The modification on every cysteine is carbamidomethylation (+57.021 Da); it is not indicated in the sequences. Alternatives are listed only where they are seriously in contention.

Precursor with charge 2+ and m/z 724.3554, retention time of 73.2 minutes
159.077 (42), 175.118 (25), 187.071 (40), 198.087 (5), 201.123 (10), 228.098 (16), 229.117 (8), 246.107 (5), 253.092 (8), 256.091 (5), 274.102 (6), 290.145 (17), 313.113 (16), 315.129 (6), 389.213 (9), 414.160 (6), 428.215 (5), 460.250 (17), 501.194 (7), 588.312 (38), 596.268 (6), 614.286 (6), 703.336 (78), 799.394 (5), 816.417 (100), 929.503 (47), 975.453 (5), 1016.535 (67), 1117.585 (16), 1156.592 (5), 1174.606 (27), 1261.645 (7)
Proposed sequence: DASGTSLIDQAVDR
Chance of being right: 99%
PTMs: none
Mass error: +0.8 ppm
Intensity explained: 93%
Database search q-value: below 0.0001
From protein: Arginine--tRNA ligase (argS, A0AAJ5SH36)
Residues: 264-277
Order taken from the database: D1-A2
Peak assignments:
  159.08 a2+
  175.12 y1+
  187.07 b2+
  201.12 internal SL
  229.12 internal ID
  246.11 a3+
  256.09 b3-H2O+
  274.10 b3+
  290.15 y2+
  313.11 b4-H2O+
  315.13 internal DQA
  389.21 y3+
  414.16 b5-H2O+
  428.22 internal IDQA
  460.25 y4+
  501.19 b6-H2O+
  588.31 y5+
  703.34 y6+
  799.39 y7-NH3+
  816.42 y7+
  929.50 y8+
  1016.54 y9+
  1117.59 y10+
  1156.59 y11-H2O+
  1174.61 y11+
  1261.65 y12+

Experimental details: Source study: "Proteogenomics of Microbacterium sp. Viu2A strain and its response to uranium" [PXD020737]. The sample was prepared from Microbacterium sp. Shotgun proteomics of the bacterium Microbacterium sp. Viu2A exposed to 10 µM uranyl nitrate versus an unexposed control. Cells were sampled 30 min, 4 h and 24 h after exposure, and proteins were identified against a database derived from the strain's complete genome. Recorded for this sample: strain: Viu2A. The enzyme used for digestion was trypsin. Acquisition instrument: Q Exactive HF.